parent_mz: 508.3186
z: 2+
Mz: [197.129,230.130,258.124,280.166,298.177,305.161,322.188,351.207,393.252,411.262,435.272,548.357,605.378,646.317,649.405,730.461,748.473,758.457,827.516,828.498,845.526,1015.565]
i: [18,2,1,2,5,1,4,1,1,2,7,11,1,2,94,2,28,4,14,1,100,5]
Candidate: AVPVTLLFR 0.99
Monoisotopic mass: 1014.6226 Da
Explained intensity: 94%
Backbone bonds with an ion: 6 of 8
Precursor neutral mass: 1014.623 Da
Fragment assignments: 322.19 = y2, 435.27 = y3, 548.36 = y4, 649.41 = y5, 748.47 = y6, 845.53 = y7, 305.16 = y2-17, 730.46 = y6-18, 827.52 = y7-18, 828.50 = y7-17, 197.13 = VP internal, 280.17 = PVT-18 internal, 298.18 = PVT internal, 411.26 = PVTL internal

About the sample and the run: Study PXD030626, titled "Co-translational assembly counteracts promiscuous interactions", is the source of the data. Taxonomy: Saccharomyces cerevisiae. Sample conditions: material: affinity pull-down eluate. Enzyme used for proteolysis: trypsin. For these measurements the instrument was Orbitrap Fusion Lumos. Fragments with a clear isotope pattern were recalculated as singly charged ions.